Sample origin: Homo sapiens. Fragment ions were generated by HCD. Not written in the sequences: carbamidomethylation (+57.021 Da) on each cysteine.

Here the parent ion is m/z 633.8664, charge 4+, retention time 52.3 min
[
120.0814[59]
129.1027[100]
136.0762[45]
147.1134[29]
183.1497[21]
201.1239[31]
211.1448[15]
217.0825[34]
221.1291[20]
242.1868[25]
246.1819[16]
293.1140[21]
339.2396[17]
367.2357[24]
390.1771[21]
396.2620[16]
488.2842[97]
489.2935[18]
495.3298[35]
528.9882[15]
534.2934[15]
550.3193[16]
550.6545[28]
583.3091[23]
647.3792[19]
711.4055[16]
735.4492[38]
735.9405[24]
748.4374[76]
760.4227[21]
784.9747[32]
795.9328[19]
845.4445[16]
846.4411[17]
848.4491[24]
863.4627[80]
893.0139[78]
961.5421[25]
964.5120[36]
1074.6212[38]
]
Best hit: IKYELNSLLKPLGVTDLFNQVK (0.99)
Mods: none; Formula: C118H194N28O33; Explained intensity: 82%; Backbone bonds with an ion: 13 of 21; Neutral mass: 2531.436 Da; Order taken from the database: I1-K2, Y3-E4, N6-S7, K10-G13, L17-F18, N19-Q20
What each peak is: y1 (147.1134); y2 (246.1819); y4 (488.2842); y6 (748.4374); y7 (863.4627); y8 (964.5120); b2 (242.1868); b4 (534.2934); b5 (647.3792); b7 (848.4491); b8 (961.5421); b9 (1074.6212); b13^2 (735.4492); b14^2 (784.9747); b16^2 (893.0139); y1-H2O (129.1027); y7-NH3 (846.4411); internal PL-CO (183.1497); internal SL (201.1239); internal PL (211.1448); internal TD (217.0825); internal YE (293.1140); internal LKP (339.2396); internal PLGV (367.2357); internal FNQ (390.1771); internal KPLG (396.2620); internal PLGVTD (583.3091); imm. F (120.0814); imm. Y (136.0762)